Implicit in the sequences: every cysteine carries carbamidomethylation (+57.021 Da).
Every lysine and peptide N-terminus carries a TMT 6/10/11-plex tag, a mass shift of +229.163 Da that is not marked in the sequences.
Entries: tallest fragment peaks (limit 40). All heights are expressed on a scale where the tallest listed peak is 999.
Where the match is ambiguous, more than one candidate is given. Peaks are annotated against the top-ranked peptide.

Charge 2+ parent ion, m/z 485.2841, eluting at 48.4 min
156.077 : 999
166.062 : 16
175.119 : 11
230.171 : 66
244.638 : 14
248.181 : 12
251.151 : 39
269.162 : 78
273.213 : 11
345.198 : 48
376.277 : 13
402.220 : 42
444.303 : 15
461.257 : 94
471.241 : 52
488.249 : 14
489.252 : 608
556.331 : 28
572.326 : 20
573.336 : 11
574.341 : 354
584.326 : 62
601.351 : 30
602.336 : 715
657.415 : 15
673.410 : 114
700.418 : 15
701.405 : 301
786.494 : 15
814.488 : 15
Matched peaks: 156.08 [y1], 269.16 [y2], 345.20 [b1], 402.22 [b2], 489.25 [b3], 602.34 [b4], 701.41 [b5], 814.49 [b6], 251.15 [y2-H2O], 471.24 [b3-H2O], 584.33 [b4-H2O], 461.26 [a3], 574.34 [a4], 673.41 [a5], 786.49 [a6], 230.17 [tag ion]
Putative peptide: DGSIVIH
Confidence: secure, 99%
Error: +4.4 ppm | Matched intensity: 94% | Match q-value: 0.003 | Protein match: Myelin protein P0 (Mpz, P27573) | Residues: 109-115 | Protein's organism: Mus musculus

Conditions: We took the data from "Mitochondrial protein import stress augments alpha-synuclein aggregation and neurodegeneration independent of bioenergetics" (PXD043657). Sample from Mus musculus. Recorded for this sample: material: spinal cord, Triton X-100 insoluble fraction; extract: 0.5% Triton X-100 insoluble fraction. The peptides come from proteins digested with trypsin. Acquisition instrument: Orbitrap Fusion Lumos.